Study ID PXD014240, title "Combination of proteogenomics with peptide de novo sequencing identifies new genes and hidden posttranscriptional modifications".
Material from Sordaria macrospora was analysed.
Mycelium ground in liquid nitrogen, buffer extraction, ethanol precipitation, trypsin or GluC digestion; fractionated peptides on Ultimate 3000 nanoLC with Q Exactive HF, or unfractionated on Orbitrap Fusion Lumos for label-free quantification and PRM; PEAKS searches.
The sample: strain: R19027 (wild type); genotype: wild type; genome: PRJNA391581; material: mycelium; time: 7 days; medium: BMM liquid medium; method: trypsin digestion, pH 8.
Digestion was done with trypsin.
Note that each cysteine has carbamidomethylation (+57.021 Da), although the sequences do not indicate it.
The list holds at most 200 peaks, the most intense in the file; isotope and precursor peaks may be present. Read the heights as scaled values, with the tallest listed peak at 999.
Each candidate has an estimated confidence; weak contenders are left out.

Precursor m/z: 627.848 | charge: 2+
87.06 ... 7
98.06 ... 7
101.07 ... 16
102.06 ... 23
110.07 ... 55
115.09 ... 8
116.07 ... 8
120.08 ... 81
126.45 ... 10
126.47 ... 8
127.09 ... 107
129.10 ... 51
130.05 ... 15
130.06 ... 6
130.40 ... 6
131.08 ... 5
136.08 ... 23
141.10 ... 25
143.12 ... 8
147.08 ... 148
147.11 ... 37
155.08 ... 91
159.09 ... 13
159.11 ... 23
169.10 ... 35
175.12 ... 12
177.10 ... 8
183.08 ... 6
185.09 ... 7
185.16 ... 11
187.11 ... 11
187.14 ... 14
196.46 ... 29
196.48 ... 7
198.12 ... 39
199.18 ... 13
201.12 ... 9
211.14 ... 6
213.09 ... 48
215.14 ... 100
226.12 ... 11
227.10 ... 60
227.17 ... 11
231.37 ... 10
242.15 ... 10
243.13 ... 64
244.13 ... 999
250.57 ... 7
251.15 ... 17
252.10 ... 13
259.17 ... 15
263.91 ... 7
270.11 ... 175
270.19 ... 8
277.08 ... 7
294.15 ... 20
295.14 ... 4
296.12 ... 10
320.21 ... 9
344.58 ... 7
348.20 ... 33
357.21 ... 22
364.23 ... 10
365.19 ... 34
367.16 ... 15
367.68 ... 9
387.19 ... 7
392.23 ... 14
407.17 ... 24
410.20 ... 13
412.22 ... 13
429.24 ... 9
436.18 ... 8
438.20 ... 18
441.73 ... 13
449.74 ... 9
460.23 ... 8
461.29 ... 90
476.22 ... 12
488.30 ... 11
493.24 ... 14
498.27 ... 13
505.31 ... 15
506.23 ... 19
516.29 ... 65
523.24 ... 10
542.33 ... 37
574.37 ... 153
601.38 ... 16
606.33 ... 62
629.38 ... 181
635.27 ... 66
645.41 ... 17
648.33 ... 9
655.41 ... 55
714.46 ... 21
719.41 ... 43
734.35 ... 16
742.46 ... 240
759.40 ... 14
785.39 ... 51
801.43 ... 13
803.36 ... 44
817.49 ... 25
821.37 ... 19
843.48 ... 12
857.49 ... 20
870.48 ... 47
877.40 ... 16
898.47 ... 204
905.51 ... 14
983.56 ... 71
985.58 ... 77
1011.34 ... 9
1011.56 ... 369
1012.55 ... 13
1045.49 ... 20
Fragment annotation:
y1: 147.08
y2: 244.13
y3: 357.21
y7: 817.49
y9: 985.58
b2: 155.08
b3: 270.11
b4: 367.16
b5: 438.20
b8: 785.39
b9: 898.47
b9^2: 449.74
b10: 1011.56
y1-NH3: 130.05
y2-H2O: 226.12
y2-NH3: 227.10
b3-H2O: 252.10
a2: 127.09
a5: 410.20
a9: 870.48
int PA-CO: 141.10
int PA: 169.10
int PD-CO: 185.09
int II-CO: 199.18
int PL: 211.14
int PD: 213.09
int II: 227.17
int LH: 251.15
int PLH: 348.20
int LHI: 364.23
int PLHI: 461.29
int PAPLH: 516.29
int PLHII: 574.37
int PAPLHI: 629.38
imm(Q): 101.07
imm(H): 110.07
Possible peptides:
- GPDPAPLHIIPQ - high, 99%
Molecular formula: C58H91N15O16 | Matched intensity: 64% | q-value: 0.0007 | From protein: Mannosyl-oligosaccharide glucosidase (SMACR_02453, A0A8S8ZVH8) | Location: 200-211 | Species: Sordaria macrospora | Precursor neutral mass: 1253.681 Da | Peptide ends: one end was not made by the enzyme | Residues whose order the peaks leave open: G1-P2, P6-H8